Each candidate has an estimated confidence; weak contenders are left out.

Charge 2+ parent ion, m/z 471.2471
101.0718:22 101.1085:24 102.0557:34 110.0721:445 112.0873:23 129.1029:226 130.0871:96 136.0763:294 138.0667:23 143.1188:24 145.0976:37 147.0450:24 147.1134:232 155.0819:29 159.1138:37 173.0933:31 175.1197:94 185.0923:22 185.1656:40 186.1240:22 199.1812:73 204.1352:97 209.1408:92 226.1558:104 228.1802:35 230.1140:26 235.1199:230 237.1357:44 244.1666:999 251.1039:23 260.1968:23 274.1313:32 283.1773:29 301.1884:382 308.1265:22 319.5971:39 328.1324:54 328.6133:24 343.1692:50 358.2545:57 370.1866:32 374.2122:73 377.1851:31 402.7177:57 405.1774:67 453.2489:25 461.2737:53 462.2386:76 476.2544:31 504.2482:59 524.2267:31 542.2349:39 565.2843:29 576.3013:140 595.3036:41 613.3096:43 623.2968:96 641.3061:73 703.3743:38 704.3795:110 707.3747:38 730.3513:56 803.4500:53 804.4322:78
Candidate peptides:
* HPSGYVPGK: secure, 99%
Mods: none; Chemical formula: C43H64N12O12; Theoretical neutral mass: 940.4767 Da; Backbone bonds with an ion: 6 of 8; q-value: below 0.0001; From protein: Cell surface hyaluronidase CEMIP2 (CEMIP2, Q9UHN6); Position in protein: 23-31; Observed mass: 940.480 Da
What each peak is: {"immonium K": 101.1085, "immonium H": 110.0721, "y1-H2O": 129.1029, "y1-NH3": 130.0871, "immonium Y": 136.0763, "y1": 147.1134, "int. PG": 155.0819, "int. PS": 185.0923, "y2-H2O": 186.1240, "y2": 204.1352, "b2": 235.1199, "y3-H2O": 283.1773, "y3": 301.1884, "int. SGY": 308.1265, "y8^2": 402.7177, "int. PSGY": 405.1774, "prec-H2O^2": 462.2386, "int. PSGYV": 504.2482, "b5-H2O": 524.2267, "b5": 542.2349, "a6": 613.3096, "b6-H2O": 623.2968, "b6": 641.3061, "y7": 707.3747, "y8": 804.4322}

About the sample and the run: Species sampled: Homo sapiens. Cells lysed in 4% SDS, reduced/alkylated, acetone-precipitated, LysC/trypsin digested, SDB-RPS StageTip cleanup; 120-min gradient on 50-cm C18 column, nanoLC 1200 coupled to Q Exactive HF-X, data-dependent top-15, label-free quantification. Experimental condition: strain: U-2 OS; material: cells. Peptides were generated by digestion with trypsin. The method of fragmentation was HCD.